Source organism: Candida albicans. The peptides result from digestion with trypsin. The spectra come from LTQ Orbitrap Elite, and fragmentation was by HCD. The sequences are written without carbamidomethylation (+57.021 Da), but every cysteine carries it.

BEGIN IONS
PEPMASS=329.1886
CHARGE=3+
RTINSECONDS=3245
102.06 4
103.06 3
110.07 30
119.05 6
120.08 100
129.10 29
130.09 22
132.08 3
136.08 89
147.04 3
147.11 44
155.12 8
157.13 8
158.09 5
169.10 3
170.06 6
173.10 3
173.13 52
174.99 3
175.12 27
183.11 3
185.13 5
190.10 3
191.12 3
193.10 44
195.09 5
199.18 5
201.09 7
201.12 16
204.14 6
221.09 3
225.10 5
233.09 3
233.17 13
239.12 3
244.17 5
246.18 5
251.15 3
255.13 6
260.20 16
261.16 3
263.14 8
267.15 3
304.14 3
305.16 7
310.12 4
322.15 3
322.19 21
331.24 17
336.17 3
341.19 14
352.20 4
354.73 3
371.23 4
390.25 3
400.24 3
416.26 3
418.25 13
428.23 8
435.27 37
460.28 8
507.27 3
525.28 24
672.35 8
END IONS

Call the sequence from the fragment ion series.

The 3+ precursor at m/z 329.1886 corresponds to a neutral mass of 984.544 Da.

y fragments, read from the C-terminus, starting with one water and one proton (19.018):
y1 147.11: +128.09 = K
y2 204.14: +57.03 = G
y3 341.19: +137.05 = H
y4 428.23: +87.04 = S
y5 525.28: +97.05 = P
y6 672.35: +147.07 = F
Gap between the last y ion and the whole peptide (MH+): 313.20 = an open gap

That gives <313.20>FPSHGK; these steps do not settle the rest.

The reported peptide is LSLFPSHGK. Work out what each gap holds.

313.20 Da is LSL, whose residues add up to 313.200.
Calculated mass 984.539 Da; observed 984.544 Da.

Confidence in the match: confident
Annotated peaks: 120.08 (imm F), 173.13 (a2), 147.11 (y1), 110.07 (imm H), 129.10 (y1-H2O), 525.28 (y5), 130.09 (y1-NH3), 201.12 (b2), 341.19 (y3), 233.17 (internal LF-CO), 428.23 (y4), 672.35 (y6), 263.14 (y5(2+)), 204.14 (y2), 195.09 (internal HG), 225.10 (internal SH), 261.16 (internal LF), 304.14 (internal PSH-H2O), 507.27 (y5-H2O), 322.15 (internal PSH), 183.11 (b2-H2O)